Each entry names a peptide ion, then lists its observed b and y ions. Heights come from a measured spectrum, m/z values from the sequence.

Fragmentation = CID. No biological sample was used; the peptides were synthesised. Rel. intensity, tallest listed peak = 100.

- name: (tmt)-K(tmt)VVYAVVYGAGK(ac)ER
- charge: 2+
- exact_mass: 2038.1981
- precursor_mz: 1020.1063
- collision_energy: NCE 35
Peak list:
461.243   2 "y8^2" / 474.267   6 "y3" / 510.777   13 "y9^2" / 531.289   9 "y4" / 546.296   2 "y10^2" / 587.428   100 "b1" / 602.326   7 "y5" / 609.405   17 "b7^2" /
627.828   2 "y11^2" / 659.347   28 "y6" / 677.362   2 "y12^2" / 686.497   56 "b2" / 690.936   7 "b8^2" / 719.447   11 "b9^2" / 754.966   5 "b10^2" / 783.476   6 "b11^2" /
785.565   51 "b3" / 822.410   41 "y7" / 868.529   7 "b12^2" / 921.479   46 "y8" / 933.050   20 "b13^2" / 948.628   63 "b4" / 1020.547   2 "y9" / 1091.584   45 "y10" /
1118.734   55 "b6" / 1217.802   60 "b7" / 1254.648   68 "y11" / 1353.716   70 "y12" / 1380.865   27 "b8" / 1437.887   12 "b9" / 1452.785   77 "y13" / 1508.924   16 "b10" /
1565.946   5 "b11" / 1736.051   3 "b12" / 1865.094   18 "b13"

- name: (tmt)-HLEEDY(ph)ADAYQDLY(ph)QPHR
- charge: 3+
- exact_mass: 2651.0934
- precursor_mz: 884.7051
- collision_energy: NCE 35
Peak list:
312.178   2 "y2" / 367.229   2 "b1" / 409.231   18 "y3" / 427.216   2 "b5^2" / 447.205   2 "y6^2" / 480.313   4 "b2" / 504.719   3 "y7^2" / 537.289   18 "y4" /
548.731   13 "b6^2" / 568.748   2 "y8^2" / 584.250   8 "b7^2" / 609.356   6 "b3" / 641.763   43 "b8^2" / 650.280   10 "y9^2" / 677.282   39 "b9^2" / 685.798   7 "y10^2" /
738.398   17 "b4" / 743.312   7 "y11^2" / 758.813   8 "b10^2" / 778.830   8 "y12^2" / 780.319   37 "y5" / 822.843   29 "b11^2" / 853.425   100 "b5" / 893.403   15 "y6" /
900.345   4 "y13^2" / 936.898   7 "b13^2" / 957.858   3 "y14^2" / 1008.430   34 "y7" / 1022.380   4 "y15^2" / 1058.413   24 "b14^2" / 1086.901   4 "y16^2" / 1096.455   6 "b6" /
1122.442   17 "b15^2" / 1136.488   4 "y8" / 1143.443   2 "y17^2" / 1167.492   72 "b7" / 1170.969   5 "b16^2" / 1239.498   10 "b17^2" / 1282.519   16 "b8" / 1299.552   5 "y9" /
1353.556   19 "b9" / 1370.589   3 "y10" / 1516.620   10 "b10" / 1644.678   2 "b11" / 1759.705   1 "b12"

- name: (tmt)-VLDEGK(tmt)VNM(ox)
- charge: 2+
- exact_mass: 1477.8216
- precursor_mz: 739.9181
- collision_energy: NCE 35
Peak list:
329.239   20 "b1" / 442.323   14 "b2" / 550.839   29 "b6^2" / 557.350   100 "b3" / 575.802   1 "y8^2" / 600.374   46 "b7^2" / 657.395   85 "b8^2" / 686.392   34 "b4" /
743.414   1 "b5" / 793.444   14 "y5" / 922.487   48 "y6" / 1037.513   11 "y7" / 1100.672   4 "b6" / 1150.598   17 "y8" / 1199.740   3 "b7"

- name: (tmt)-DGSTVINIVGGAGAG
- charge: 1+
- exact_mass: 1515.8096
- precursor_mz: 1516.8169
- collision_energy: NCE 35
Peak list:
489.251   4 "b3" / 590.298   17 "b4" / 689.367   39 "b5" / 715.373   1 "y9" / 802.451   48 "b6" / 828.457   1 "y10" / 916.494   88 "b7" / 1028.573   3 "y12" /
1029.578   100 "b8" / 1128.646   100 "b9" / 1172.627   2 "y14" / 1185.668   31 "b10" / 1242.689   33 "b11" / 1313.726   72 "b12" / 1370.748   32 "b13" / 1441.785   47 "b14"

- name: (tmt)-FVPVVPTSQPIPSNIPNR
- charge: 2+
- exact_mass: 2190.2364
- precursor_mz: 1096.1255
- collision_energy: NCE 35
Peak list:
377.239   32 "b1" / 386.215   5 "y3" / 476.307   60 "b2" / 499.299   2 "y4" / 573.360   3 "b3" / 613.342   1 "y5" / 672.428   28 "b4" / 700.374   2 "y6" /
710.881   5 "y13^2" / 760.415   2 "y14^2" / 771.497   48 "b5" / 797.426   32 "y7" / 858.476   3 "y16^2" / 908.010   2 "y17^2" / 910.510   2 "y8" / 969.597   2 "b7" /
1007.563   25 "y9" / 1056.629   6 "b8" / 1135.622   4 "y10" / 1184.688   9 "b9" / 1222.654   5 "y11" / 1323.702   3 "y12" / 1394.824   13 "b11" / 1420.754   100 "y13" /
1519.823   15 "y14" / 1618.891   3 "y15" / 1715.944   94 "y16" / 1806.036   3 "b15" / 1815.012   8 "y17"

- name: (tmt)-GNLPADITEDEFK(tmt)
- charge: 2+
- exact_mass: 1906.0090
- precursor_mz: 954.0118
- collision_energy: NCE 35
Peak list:
287.192   4 "b1" / 376.276   12 "y1" / 401.235   28 "b2" / 499.256   3 "y6^2" / 514.319   42 "b3" / 523.344   23 "y2" / 555.798   1 "y7^2" / 611.371   4 "b4" /
613.311   1 "y8^2" / 648.830   15 "y9^2" / 652.387   47 "y3" / 682.409   14 "b5" / 697.356   5 "y10^2" / 753.898   8 "y11^2" / 767.414   22 "y4" / 797.435   100 "b6" /
810.920   12 "y12^2" / 896.456   15 "y5" / 910.520   34 "b7" / 997.504   20 "y6" / 1011.567   14 "b8" / 1110.588   69 "y7" / 1140.610   11 "b9" / 1225.615   11 "y8" /
1255.637   42 "b10" / 1296.652   5 "y9" / 1384.679   11 "b11" / 1393.705   59 "y10" / 1506.789   4 "y11" / 1531.748   8 "b12" / 1620.832   1 "y12"

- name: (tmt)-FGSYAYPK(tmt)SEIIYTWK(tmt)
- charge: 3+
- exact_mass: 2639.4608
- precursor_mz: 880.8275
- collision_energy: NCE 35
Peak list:
376.276   62 "y1" / 377.239   19 "b1" / 434.260   10 "b2" / 521.292   10 "b3" / 562.355   24 "y2" / 634.858   5 "y8^2" / 663.403   29 "y3" / 684.355   14 "b4" /
686.887   33 "b8^2" / 730.403   10 "b9^2" / 755.393   38 "b5" / 794.924   62 "b10^2" / 813.487   14 "y9^2" / 826.466   100 "y4" / 851.466   81 "b11^2" / 862.013   19 "y10^2" /
908.008   71 "b12^2" / 918.456   52 "b6" / 939.550   33 "y5" / 943.545   14 "y11^2" / 979.064   10 "y12^2" / 989.540   33 "b13^2" / 1040.064   52 "b14^2" / 1052.634   24 "y6" /
1060.595   19 "y13^2" / 1104.111   19 "y14^2" / 1132.622   14 "y15^2" / 1133.103   38 "b15^2" / 1181.677   10 "y7" / 1268.709   19 "y8" / 1459.799   19 "b9" / 1588.841   5 "b10" /
1723.019   5 "y10"

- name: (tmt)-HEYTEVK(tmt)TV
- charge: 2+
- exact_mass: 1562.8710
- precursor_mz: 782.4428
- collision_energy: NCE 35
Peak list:
338.234   1 "y4^2" / 367.229   46 "b1" / 445.216   1 "b5^2" / 494.750   5 "b6^2" / 496.272   47 "b2" / 534.811   3 "y7^2" / 576.392   35 "y3" / 599.332   3 "y8^2" /
659.335   55 "b3" / 673.379   100 "b7^2" / 675.460   55 "y4" / 723.903   82 "b8^2" / 760.383   65 "b4" / 804.503   18 "y5" / 889.425   36 "b5" / 905.551   48 "y6" /
988.494   26 "b6" / 1068.614   85 "y7" / 1197.656   64 "y8"

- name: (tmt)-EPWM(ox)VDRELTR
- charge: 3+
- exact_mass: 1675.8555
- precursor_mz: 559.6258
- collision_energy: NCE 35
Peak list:
337.701   100 "y5^2" / 359.213   29 "b1" / 389.251   14 "y3" / 518.293   7 "y4" / 642.345   14 "b3" / 644.813   21 "b8^2" / 659.832   21 "y10^2" / 701.355   7 "b9^2" /
751.879   14 "b10^2" / 1003.476   14 "b6"

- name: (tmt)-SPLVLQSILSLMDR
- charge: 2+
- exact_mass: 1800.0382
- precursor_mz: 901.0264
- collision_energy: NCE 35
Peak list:
317.202   45 "b1" / 527.339   45 "b3" / 621.302   18 "y5" / 626.407   73 "b4" / 734.387   36 "y6" / 739.492   27 "b5" / 742.929   9 "y13^2" / 847.471   18 "y7" /
867.550   27 "b6" / 934.503   45 "y8" / 954.582   27 "b7" / 1062.561   36 "y9" / 1067.666   27 "b8" / 1175.645   64 "y10" / 1180.750   18 "b9" / 1274.714   27 "y11" /
1484.850   100 "y13" / 1626.934   45 "b13"